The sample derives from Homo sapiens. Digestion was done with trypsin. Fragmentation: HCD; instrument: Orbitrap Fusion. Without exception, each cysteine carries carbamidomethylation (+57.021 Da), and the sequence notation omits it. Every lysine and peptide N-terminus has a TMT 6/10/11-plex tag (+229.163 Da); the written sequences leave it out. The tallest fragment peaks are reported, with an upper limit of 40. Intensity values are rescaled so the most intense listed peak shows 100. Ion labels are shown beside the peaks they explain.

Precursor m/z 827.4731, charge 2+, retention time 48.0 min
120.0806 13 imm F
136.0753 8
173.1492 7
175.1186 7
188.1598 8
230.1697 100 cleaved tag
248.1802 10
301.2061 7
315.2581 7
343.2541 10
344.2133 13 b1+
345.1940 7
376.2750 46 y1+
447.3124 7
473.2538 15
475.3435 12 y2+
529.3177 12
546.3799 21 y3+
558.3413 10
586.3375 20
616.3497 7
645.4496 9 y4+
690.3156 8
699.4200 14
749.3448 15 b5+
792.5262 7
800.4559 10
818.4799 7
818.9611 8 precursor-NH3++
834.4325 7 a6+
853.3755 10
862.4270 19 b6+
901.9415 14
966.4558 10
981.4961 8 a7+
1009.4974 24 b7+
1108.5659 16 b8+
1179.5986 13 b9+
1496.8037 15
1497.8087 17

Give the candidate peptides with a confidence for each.
NSGTCLFVAVK [confident]

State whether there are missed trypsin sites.
No missed sites.